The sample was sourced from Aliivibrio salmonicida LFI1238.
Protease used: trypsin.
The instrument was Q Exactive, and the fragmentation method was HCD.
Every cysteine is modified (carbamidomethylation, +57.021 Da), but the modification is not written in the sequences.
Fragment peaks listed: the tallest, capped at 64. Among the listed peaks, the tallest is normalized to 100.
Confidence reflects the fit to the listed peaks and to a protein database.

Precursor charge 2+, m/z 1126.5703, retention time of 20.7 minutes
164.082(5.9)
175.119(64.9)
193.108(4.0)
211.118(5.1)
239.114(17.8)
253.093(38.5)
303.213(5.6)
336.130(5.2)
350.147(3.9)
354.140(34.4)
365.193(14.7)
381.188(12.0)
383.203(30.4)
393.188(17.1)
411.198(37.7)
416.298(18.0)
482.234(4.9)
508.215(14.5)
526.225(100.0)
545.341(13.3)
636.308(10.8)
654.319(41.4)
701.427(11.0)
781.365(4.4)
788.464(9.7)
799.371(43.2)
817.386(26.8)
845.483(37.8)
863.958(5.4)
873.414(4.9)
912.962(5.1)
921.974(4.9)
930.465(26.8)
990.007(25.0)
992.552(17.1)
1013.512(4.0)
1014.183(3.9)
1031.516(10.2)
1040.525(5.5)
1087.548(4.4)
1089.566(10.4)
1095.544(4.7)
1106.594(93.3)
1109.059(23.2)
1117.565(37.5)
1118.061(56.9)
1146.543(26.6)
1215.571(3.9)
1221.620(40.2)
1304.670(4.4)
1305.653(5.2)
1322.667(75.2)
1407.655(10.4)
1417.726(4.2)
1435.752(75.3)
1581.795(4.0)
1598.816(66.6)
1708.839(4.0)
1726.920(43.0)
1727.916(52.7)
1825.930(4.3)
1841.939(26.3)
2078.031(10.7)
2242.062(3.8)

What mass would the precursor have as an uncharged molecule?
A neutral mass of 2251.126 Da follows from (m/z − 1.00728) × 2.

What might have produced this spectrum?
ATTHDKYLTDNFGSGVELKR
Est. probability: 0.99

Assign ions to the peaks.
{"175.119": "y1", "211.118": "TH-CO internal", "239.114": "TH internal", "253.093": "HD internal", "303.213": "y2", "336.130": "THD-H2O internal", "354.140": "THD internal", "381.188": "HDK internal", "383.203": "a4", "393.188": "b4-H2O", "411.198": "b4", "416.298": "y3", "482.234": "THDK internal", "508.215": "b5-H2O", "526.225": "b5", "545.341": "y4", "636.308": "b6-H2O", "654.319": "b6", "701.427": "y6", "788.464": "y7", "799.371": "b7-H2O", "817.386": "b7", "845.483": "y8", "863.958": "y15²⁺", "912.962": "y16-NH3²⁺", "930.465": "b8", "990.007": "y17²⁺", "992.552": "y9", "1013.512": "b9-H2O", "1031.516": "b9", "1040.525": "y18²⁺", "1089.566": "y10-NH3", "1106.594": "y10", "1117.565": "parent-H2O²⁺", "1118.061": "parent-NH3²⁺", "1146.543": "b10", "1221.620": "y11", "1305.653": "y12-NH3", "1322.667": "y12", "1407.655": "b12", "1435.752": "y13", "1581.795": "y14-NH3", "1598.816": "y14", "1726.920": "y15", "1727.916": "y15+i", "1841.939": "y16", "2078.031": "b19"}